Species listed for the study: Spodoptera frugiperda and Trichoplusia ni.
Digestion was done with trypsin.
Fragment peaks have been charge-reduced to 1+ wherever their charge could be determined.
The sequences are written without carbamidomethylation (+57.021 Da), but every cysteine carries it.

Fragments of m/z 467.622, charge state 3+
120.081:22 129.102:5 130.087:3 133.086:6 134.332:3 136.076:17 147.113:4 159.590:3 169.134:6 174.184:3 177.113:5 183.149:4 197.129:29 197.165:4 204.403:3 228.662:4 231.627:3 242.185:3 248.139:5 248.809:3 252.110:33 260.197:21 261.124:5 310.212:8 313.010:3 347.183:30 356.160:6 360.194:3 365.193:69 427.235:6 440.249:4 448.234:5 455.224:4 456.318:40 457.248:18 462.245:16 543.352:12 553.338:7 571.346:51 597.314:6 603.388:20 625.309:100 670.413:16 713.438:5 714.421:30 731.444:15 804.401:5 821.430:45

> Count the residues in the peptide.
12 residues in total.

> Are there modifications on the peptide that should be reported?
None.

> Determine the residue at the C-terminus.
Residue: lysine (K).

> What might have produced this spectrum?
1. KIESLVQFPVLK, confident

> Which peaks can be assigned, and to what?
mz,ion
147.113,y1
260.197,y2
456.318,y4
228.662,y4 2+
603.388,y5
731.444,y6
242.185,b2
571.346,b5
670.413,b6
129.102,y1-H2O
130.087,y1-NH3
714.421,y6-NH3
177.113,b3-H2O 2+
440.249,b4-H2O
553.338,b5-H2O
543.352,a5
310.212,internal PVL
120.081,imm. F

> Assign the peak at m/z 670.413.
mz=670.413; ion=b6; description=the first 6 residues (KIESLV), charge 1+

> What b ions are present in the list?
b2, b5 and b6.

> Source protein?
Glutamyl-tRNA(Gln) amidotransferase subunit A, mitochondrial (LOC113495005, A0A7E5VME6, Trichoplusia ni), residues 480 to 491; it is shared, with other genes numbering 1.

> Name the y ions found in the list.
y1, y2, y4, y5 and y6.